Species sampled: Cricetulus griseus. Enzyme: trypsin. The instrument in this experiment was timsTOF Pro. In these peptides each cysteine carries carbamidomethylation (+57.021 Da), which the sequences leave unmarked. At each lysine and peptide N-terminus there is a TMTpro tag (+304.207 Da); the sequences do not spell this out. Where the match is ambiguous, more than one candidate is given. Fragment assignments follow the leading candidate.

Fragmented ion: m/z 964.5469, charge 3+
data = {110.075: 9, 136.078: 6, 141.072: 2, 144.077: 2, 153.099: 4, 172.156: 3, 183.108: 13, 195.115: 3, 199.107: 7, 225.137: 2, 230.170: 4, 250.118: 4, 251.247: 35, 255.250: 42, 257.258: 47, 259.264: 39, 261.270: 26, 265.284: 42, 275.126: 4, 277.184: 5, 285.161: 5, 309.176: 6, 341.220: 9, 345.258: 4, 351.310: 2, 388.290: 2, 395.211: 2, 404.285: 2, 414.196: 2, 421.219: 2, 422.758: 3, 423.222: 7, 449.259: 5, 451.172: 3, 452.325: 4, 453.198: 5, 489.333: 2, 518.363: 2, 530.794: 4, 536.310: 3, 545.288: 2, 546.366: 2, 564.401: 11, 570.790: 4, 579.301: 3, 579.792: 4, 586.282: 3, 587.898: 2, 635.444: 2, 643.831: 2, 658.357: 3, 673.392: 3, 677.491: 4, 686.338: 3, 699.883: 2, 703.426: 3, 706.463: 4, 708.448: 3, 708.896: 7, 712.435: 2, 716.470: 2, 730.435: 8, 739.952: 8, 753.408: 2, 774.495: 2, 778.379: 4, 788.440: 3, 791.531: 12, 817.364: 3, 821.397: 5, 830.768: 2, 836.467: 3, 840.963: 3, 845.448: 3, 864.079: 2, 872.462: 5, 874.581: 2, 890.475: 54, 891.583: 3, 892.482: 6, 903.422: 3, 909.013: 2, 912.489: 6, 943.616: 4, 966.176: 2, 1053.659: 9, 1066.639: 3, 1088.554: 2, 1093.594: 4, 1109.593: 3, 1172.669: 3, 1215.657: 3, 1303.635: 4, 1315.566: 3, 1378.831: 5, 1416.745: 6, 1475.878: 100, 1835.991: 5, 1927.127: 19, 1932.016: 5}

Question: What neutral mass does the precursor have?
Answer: That works out to 2890.619 Da: (m/z − 1.00728) × 3.

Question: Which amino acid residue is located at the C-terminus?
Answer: Lysine, K.

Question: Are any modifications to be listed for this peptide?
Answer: No, none to report.

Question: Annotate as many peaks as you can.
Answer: y(2) +IK 564.401, y(3) +L 677.491, y(4) +N 791.531, y(6) +YV 1053.659, y(9) +PEV 1378.831, y(10) +P 1475.878, b(2) +AL 489.333, b(3) +G 546.366, b(5) +PS 730.435, b(6) +C 890.475, b(8) +PT 1088.554, b(11) +SQL 1416.745, y(4)-NH3 774.495, b(5)-H2O 712.435, b(6)-H2O 872.462, a(3) 518.363, int(NLI) 341.220, int(PTSQ) 414.196, int(PPEV) 423.222, int(PPEVY) 586.282, immonium Y 136.078

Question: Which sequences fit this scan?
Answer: {"ALGPSCPTSQLPPEVYVNLIK": "99%"}

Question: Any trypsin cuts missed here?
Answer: Missed sites: 0.